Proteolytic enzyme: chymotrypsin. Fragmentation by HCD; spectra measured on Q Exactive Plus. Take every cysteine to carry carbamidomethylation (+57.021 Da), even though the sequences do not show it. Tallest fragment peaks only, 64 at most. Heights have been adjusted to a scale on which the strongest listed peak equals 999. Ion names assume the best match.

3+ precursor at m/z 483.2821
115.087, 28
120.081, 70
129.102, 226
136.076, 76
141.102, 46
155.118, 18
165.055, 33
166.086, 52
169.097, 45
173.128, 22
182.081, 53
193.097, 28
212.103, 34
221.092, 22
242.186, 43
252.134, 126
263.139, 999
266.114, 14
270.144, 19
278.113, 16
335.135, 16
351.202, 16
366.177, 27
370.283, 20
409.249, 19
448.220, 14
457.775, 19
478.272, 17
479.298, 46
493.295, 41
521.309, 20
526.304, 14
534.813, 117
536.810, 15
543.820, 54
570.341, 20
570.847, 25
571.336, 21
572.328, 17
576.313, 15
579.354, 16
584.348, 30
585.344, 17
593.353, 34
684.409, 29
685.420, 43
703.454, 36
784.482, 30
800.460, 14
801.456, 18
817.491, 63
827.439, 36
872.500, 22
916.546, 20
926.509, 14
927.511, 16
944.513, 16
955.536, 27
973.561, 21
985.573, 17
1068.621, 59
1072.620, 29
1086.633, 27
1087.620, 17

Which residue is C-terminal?
Phenylalanine (F).

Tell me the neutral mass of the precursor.
From (m/z − 1.00728) × 3 we get 1446.824 Da.

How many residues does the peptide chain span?
13 residues long.

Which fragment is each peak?
166.086 [y_1+ +F]; 263.139 [y_2+ +P]; 242.186 [b_2+ +IK]; 370.283 [b_3+ +K]; 703.454 [b_6+ +IGY]; 817.491 [b_7+ +N]; 409.249 [b_7++]; 457.775 [b_8++ +P]; 985.573 [b_9+ +A]; 493.295 [b_9++]; 1086.633 [b_10+ +T]; 543.820 [b_10++]; 593.353 [b_11++ +V]; 800.460 [b_7-NH3+]; 1068.621 [b_10-H2O+]; 534.813 [b_10-H2O++]; 584.348 [b_11-H2O++]; 141.102 [int. PA-CO]; 169.097 [int. PA]; 193.097 [int. GY-CO]; 212.103 [int. NP]; 221.092 [int. GY]; 252.134 [int. PAT-H2O]; 270.144 [int. PAT]; 278.113 [int. YN]; 335.135 [int. GYN]; 448.220 [int. IGYN]; 120.081 [Imm-F]; 136.076 [Imm-Y]

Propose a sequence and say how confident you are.
1) IKKIGYNPATVPF (confidence 99%)

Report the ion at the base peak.
The peak at m/z 263.139 is y_2+: the last 2 residues (PF), charge 1+.

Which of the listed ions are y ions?
y1 and y2.